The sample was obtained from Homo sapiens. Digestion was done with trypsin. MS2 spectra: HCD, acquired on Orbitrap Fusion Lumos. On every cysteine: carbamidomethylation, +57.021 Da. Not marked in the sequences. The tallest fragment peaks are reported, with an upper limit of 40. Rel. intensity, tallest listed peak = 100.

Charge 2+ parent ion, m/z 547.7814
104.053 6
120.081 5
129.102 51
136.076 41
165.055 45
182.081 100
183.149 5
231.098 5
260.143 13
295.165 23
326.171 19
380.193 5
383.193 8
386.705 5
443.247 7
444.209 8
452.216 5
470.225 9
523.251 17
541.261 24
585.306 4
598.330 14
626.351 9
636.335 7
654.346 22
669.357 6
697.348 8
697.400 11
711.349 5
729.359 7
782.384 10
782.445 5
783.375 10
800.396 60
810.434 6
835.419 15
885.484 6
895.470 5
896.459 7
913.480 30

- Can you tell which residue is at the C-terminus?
  Tyrosine [Y].

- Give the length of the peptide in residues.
  Length: 10 residues.

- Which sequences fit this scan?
  MKPLDGSALY
Reliability: 95%
Other candidates: none close

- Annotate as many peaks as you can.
  104.053 immonium M; 136.076 immonium Y; 182.081 y1; 260.143 b2; 295.165 y2; 326.171 internal-PLD; 383.193 internal-PLDG; 470.225 internal-PLDGS; 541.261 internal-PLDGSA; 585.306 b5; 711.349 b7-H2O; 729.359 b7; 782.384 b8-H2O; 783.375 b8-NH3; 800.396 b8; 835.419 y8; 885.484 a9; 895.470 b9-H2O; 896.459 b9-NH3; 913.480 b9

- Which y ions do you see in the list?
  y1, y2 and y8.

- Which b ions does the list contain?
  b2, b5, b7, b8 and b9.

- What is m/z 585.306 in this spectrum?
  The ion at m/z 585.306 is b5, corresponding to the first 5 residues (MKPLD), charge 1+.